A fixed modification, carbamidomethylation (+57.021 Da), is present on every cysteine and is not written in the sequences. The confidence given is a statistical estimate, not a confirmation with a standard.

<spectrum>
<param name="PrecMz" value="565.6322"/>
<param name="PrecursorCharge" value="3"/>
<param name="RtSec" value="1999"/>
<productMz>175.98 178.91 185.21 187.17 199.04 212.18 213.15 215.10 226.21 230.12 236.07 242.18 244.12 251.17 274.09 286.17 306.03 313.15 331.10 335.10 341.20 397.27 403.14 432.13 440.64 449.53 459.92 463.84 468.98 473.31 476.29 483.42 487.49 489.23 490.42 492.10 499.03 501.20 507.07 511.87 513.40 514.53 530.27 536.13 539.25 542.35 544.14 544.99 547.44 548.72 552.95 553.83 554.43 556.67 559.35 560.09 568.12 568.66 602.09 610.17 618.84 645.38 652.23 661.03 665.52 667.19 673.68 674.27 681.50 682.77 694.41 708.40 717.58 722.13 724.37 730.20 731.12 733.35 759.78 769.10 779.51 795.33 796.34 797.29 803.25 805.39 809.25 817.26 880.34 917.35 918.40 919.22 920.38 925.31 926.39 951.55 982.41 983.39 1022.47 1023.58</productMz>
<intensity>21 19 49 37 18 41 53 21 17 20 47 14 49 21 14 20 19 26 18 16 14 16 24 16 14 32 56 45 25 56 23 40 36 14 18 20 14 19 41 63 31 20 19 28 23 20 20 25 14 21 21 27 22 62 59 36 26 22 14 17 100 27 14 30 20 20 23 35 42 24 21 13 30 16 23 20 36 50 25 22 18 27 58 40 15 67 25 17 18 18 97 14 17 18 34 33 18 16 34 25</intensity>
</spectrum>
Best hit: ASATQTIAAAQHAASAPK
How sure: near certain, 99%
Other possibilities: none close
PTMs: none
Chemical formula: C71H119N23O25
Theoretical neutral mass: 1693.8747 Da
Precursor error: +0.0 ppm
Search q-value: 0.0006
Taxon: Mus musculus
Cleavage: one end was not made by the enzyme
Stretches of unproven order: A1-S2, A14-A16, P17-K18
Assignments: {"230.12": "b3", "244.12": "y2", "313.15": "b4-18", "331.10": "b4", "440.64": "y9^2+", "473.31": "y5", "476.29": "y10^2+", "511.87": "y11^2+", "544.14": "y6", "568.66": "y12^2+", "618.84": "y13^2+", "681.50": "y7", "733.35": "y15^2+", "769.10": "y16^2+", "809.25": "y8", "880.34": "y9", "951.55": "y10", "1022.47": "y11", "1023.58": "y11 isotope"}

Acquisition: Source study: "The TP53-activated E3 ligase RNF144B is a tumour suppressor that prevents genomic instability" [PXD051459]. In terms of species, the sample is from Mus musculus. Conditions of this sample: material: oncogene-expressing (E1A, HRas G12V) mouse embryonic fibroblasts; genotype: Rnf144b knockdown (shRNA); medium: DMEM with 10% FBS. The digesting enzyme was trypsin. Fragmentation was carried out by HCD, with Orbitrap Eclipse as the instrument. Fragments were measured at unit resolution, so match them within 0.5 m/z.